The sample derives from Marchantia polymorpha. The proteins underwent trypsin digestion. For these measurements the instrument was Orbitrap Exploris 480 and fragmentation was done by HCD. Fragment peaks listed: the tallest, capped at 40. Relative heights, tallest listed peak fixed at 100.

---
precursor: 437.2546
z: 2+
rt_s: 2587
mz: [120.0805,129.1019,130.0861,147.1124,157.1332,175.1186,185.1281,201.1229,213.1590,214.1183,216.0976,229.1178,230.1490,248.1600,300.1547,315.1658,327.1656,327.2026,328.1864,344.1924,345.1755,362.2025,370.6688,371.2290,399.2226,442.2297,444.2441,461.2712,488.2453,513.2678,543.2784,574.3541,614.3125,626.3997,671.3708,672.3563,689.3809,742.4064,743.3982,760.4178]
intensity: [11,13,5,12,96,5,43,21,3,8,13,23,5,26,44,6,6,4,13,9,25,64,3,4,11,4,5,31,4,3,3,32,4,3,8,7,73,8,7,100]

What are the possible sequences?
IADLVNTK (0.99)

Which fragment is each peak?
y(7) 760.4178, a(2) 157.1332, y(6) 689.3809, y(3) 362.2025, b(3) 300.1547, b(2) 185.1281, y(5) 574.3541, y(4) 461.2712, y(2) 248.1600, y(3)-NH3 345.1755, int. DL 229.1178, int. DL-CO 201.1229, y(1)-H2O 129.1019, int. NT 216.0976, int. DLV 328.1864, y(1) 147.1124, int. ADLV 399.2226, y(3)-H2O 344.1924, y(6)-H2O 671.3708, y(7)-H2O 742.4064, int. VN 214.1183, y(7)-NH3 743.3982, y(6)-NH3 672.3563, int. VNT 315.1658, y(1)-NH3 130.0861, y(4)-NH3 444.2441, y(2)-H2O 230.1490, int. LVN 327.2026, int. DLVN 442.2297, int. LV 213.1590

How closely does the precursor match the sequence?
Calculated m/z: 437.2556; error: -2.4 ppm.

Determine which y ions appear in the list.
y1, y2, y3, y4, y5, y6 and y7.

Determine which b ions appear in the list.
b2 and b3.